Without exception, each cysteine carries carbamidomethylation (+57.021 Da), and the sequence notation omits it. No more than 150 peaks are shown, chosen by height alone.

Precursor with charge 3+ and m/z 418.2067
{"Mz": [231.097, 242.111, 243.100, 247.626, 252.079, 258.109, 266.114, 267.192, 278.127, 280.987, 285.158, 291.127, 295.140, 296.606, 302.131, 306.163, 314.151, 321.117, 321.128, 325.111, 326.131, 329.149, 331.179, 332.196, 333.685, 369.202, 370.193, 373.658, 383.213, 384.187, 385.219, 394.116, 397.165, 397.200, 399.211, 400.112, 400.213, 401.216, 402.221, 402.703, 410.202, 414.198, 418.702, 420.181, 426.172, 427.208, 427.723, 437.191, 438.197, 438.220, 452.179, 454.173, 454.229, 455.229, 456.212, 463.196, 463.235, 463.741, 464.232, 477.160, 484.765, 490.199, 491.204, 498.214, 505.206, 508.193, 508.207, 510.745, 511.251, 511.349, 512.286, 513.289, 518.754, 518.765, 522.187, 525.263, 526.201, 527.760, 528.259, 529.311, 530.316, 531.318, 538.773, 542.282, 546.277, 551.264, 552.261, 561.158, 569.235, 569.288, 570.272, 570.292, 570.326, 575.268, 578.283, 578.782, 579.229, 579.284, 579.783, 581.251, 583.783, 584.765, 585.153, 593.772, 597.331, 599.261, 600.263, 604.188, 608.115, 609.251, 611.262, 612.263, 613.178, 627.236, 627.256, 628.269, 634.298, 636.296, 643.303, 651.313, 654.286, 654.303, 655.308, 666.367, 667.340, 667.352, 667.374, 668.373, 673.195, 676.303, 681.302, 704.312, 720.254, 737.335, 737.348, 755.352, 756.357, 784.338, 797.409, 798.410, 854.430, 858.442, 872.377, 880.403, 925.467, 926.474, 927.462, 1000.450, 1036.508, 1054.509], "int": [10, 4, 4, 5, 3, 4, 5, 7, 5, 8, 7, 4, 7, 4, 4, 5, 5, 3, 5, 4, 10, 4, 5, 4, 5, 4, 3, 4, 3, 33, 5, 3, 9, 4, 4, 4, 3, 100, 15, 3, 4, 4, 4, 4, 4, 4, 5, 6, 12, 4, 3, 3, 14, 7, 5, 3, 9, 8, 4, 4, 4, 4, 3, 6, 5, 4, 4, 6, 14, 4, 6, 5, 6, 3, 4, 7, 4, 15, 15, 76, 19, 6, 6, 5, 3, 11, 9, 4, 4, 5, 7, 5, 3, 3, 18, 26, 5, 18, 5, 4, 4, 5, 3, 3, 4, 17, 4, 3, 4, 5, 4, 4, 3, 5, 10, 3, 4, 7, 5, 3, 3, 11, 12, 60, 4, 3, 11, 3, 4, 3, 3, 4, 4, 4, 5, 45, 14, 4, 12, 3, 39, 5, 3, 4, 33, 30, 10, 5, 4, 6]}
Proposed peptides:
* PTEAGMHKPER: 99%
Modified residues: none
Calculated mass: 1251.6030 Da
Share of listed intensity explained: 53%
Specificity: one end was not made by the enzyme
Annotated peaks:
* 231.097 = internal TE
* 258.109 = internal EAG
* 326.131 = internal GMH
* 333.685 = y5++
* 384.187 = y3-NH3
* 397.165 = internal AGMH
* 397.200 = internal MHK
* 399.211 = y6++
* 401.216 = y3
* 402.221 = y3 iso1
* 427.723 = y7++
* 438.197 = b5-H2O
* 454.229 = y8-H2O++
* 456.212 = b5
* 463.235 = y8++
* 463.741 = y8++ iso1
* 512.286 = y4-NH3
* 518.754 = y9-H2O++
* 527.760 = y9++
* 528.259 = y9++ iso1
* 529.311 = y4
* 530.316 = y4 iso1
* 531.318 = y4 iso2
* 569.235 = b6-H2O
* 578.283 = y10++
* 578.782 = y10++ iso1
* 579.284 = y10++ iso2
* 579.783 = y10++ iso3
* 666.367 = y5
* 667.374 = y5 iso1
* 668.373 = y5 iso2
* 797.409 = y6
* 798.410 = y6 iso1
* 854.430 = y7
* 925.467 = y8
* 926.474 = y8 iso1
* 1036.508 = y9-H2O
* 1054.509 = y9

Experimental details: The sample was taken from Adineta vaga. The sample: material: whole animal soluble protein extract. Digestion enzyme: trypsin. Instrument = timsTOF Pro.